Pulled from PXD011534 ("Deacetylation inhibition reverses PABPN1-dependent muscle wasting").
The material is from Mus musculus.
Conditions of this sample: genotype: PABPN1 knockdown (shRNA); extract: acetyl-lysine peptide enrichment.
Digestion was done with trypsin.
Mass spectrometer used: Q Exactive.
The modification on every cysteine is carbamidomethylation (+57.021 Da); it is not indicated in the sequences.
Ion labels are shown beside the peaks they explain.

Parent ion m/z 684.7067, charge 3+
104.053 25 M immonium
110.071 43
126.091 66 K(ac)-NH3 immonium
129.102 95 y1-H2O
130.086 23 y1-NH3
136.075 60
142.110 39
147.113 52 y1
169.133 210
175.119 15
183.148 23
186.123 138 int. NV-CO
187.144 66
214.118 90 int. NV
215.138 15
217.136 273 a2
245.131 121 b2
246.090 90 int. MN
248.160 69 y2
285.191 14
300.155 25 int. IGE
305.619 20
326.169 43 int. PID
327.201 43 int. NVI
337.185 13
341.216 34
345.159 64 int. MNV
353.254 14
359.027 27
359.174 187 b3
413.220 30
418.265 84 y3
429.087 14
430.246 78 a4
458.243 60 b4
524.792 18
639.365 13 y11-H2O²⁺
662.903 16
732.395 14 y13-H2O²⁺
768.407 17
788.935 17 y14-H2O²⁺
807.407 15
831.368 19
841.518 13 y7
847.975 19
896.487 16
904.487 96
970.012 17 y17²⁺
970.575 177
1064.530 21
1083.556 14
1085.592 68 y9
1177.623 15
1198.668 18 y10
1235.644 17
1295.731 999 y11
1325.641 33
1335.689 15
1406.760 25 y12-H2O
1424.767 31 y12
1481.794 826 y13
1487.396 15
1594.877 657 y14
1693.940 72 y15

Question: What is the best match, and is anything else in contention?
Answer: IMNVIGEPIDERGPIK[+42.0106]TK
Confidence in the match: 99%

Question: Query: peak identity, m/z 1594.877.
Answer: mz=1594.877; ion=y14; description=the last 14 residues (IGEPIDERGPIKTK), charge 1+

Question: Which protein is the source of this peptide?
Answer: ATP synthase F(1) complex catalytic subunit beta, mitochondrial (Atp5f1b, P56480), residues 144 to 161.